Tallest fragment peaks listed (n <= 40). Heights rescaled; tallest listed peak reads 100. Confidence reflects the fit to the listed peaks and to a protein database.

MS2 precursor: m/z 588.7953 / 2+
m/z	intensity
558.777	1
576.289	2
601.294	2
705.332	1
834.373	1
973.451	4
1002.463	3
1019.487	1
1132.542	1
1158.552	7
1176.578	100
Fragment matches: 576.289 -> y4, 601.294 -> b5, 705.332 -> y5, 834.373 -> y6, 973.451 -> y7-NH3, 1002.463 -> b8, 1176.578 -> parent
Peptide: SVREEYTHR [90%]
Modified residues: none | Chemical formula: C49H77N17O17 | Monoisotopic mass: 1175.5683 Da | Precursor mass error: +6.5 ppm | Matched intensity: 92% | Backbone bonds with an ion: 4 of 8 | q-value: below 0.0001 | Residues whose order the peaks leave open: S1-R3, Y6-H8

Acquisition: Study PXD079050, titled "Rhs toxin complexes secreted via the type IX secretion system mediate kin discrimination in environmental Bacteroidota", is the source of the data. Material from Chryseobacterium nematophagum was analysed. Proteins were digested with trypsin. Instrument used: timsTOF HT.